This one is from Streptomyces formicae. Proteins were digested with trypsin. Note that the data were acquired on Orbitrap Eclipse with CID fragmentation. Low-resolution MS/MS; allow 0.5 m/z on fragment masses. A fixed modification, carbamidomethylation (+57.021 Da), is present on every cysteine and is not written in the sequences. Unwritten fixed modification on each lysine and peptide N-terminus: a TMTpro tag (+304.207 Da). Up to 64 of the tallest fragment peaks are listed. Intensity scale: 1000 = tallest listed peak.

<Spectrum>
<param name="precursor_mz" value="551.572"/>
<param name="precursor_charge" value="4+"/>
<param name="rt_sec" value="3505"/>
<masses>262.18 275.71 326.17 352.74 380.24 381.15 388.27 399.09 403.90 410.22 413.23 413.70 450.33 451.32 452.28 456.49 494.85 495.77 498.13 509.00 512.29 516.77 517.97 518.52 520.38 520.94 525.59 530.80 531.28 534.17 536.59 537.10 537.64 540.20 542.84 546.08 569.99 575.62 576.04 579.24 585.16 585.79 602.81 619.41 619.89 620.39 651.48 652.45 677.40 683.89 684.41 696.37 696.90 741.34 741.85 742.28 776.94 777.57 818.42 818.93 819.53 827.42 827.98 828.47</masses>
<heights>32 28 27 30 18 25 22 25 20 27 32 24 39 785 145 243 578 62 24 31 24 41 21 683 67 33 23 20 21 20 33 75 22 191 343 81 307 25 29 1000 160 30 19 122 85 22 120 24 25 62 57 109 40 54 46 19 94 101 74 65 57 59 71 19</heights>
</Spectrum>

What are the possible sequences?
ARELGAHVVEDATVK
Posterior probability: 99%

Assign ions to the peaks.
451.32: y(1), 518.52: b(12)+++, 494.85: b(11)+++, 569.99: b(8)++, 456.49: b(10)+++, 585.16: b(14)+++, 452.28: y(1) isotope, 619.41: b(9)++, 651.48: y(3) or y(9)++, 776.94: b(12)++

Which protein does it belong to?
FAD-binding protein (KY5_6674, A0A291QJE3), residues 118 to 132.

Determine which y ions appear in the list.
y1.